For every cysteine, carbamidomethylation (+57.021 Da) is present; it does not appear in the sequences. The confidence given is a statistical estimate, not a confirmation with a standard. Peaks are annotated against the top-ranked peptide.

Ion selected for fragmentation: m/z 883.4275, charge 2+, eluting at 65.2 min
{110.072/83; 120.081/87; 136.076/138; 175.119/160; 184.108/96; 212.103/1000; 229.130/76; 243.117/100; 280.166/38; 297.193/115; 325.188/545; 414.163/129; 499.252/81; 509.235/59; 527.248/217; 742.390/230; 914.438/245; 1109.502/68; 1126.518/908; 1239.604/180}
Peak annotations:
- PN internal, 212.103
- y10, 1126.518
- PNI internal, 325.188
- y8, 914.438
- y6, 742.390
- b5, 527.248
- y11, 1239.604
- y1, 175.119
- b4, 414.163
- PN-CO internal, 184.108
- F immonium, 120.081
- a5, 499.252
- y10-NH3, 1109.502
- b5-H2O, 509.235
Likeliest peptide: SDPNIIPDGDFSSFVR (fairly high, 90%)
Modified residues: none
Calculated mass: 1764.8319 Da
Precursor mass error: +4.8 ppm
Cleavages seen: 6 of 15
From protein: C4a anaphylatoxin (LOC100059239, A0A9L0R7H5)
Location: 964-979
Organism: Equus caballus
Neutral mass: 1764.840 Da
Specificity: one end was not made by the enzyme

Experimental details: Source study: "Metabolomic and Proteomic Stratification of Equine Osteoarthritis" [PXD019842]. Sample species: Equus caballus. Conditions of this sample: material: synovial fluid; extract: ProteoMiner depleted. Protease: trypsin. The data come from Q Exactive.